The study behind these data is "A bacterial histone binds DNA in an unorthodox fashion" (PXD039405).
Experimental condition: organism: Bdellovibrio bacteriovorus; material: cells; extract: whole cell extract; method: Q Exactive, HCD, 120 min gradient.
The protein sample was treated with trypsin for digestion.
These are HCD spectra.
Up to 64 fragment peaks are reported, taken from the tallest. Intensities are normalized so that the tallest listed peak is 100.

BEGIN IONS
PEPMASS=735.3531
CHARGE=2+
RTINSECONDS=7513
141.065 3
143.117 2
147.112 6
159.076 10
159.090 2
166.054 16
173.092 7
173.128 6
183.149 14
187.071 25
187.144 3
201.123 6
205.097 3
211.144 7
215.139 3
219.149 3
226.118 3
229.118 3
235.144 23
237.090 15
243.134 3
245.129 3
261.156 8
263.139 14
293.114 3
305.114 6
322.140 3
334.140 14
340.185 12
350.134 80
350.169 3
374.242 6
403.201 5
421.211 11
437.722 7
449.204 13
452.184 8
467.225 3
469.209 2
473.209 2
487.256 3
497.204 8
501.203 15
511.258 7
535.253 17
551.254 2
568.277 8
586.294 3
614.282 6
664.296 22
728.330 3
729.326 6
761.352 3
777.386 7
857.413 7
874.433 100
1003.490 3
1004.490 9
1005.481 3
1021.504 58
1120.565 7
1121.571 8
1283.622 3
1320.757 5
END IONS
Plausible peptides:
- GEYVFPIEC(cam)LN(deam)K (prob. 0.60)
Peak assignments:
147.112  y1
159.076  a2
183.149  int. PI-CO
187.071  b2
201.123  int. LN(deam)-CO
211.144  int. PI
215.139  int. IE-CO
229.118  int. LN(deam)
235.144  int. YV-CO
243.134  int. IE
245.129  int. FP
263.139  int. YV
293.114  int. EY
322.140  a3
340.185  int. PIE
350.134  b3
421.211  a4
437.722  y7++
449.204  b4
487.256  int. FPIE
511.258  y8++
535.253  y4
664.296  y5
728.330  int. PIEC(cam)LN(deam)
777.386  y6
857.413  y7-NH3
874.433  y7
1003.490  y8-H2O
1021.504  y8
1120.565  y9
1121.571  y9 iso1
1283.622  y10